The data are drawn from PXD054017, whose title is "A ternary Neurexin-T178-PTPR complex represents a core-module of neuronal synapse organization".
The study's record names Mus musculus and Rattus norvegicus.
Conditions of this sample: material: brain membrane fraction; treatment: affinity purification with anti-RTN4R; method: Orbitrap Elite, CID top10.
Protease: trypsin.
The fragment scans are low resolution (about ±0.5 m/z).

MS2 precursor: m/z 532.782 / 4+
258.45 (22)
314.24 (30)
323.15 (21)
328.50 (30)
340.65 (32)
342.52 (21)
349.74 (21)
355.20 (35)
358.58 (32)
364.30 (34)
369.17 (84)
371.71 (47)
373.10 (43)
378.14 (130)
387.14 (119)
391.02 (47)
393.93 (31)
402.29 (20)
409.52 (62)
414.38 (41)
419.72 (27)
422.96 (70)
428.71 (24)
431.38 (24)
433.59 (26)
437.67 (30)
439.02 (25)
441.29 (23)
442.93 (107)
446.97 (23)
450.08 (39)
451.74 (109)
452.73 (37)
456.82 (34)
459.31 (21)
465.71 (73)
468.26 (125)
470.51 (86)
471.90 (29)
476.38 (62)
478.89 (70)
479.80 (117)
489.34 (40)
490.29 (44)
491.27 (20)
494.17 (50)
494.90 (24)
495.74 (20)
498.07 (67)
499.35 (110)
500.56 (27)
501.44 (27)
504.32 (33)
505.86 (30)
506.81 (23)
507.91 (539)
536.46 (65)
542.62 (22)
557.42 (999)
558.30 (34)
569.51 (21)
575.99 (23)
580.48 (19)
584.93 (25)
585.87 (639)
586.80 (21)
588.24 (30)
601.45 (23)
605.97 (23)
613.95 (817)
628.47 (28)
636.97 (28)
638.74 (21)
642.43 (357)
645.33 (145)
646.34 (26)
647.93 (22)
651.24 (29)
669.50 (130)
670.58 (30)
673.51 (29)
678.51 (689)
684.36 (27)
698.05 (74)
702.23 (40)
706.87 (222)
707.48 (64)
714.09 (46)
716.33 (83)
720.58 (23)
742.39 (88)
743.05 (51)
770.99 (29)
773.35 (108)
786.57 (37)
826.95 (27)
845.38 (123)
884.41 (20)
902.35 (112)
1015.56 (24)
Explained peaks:
402.29: y3 +VRK
673.51: y5 +D[Carbamidomethyl]V
786.57: y6 +L
585.87: y10(2+)
642.43: y11(2+) +L
706.87: y12(2+) +E
742.39: y13(2+) +A
557.42: y15(3+) +EG
459.31: b4
588.24: b5 +E
645.33: b6 +G
716.33: b7 +A
845.38: b8 +E
479.80: b9(2+) +L
646.34: b6 M+1
Sequence: GHYTEGAELVDAVLD[Carbamidomethyl]VVRK (0.65)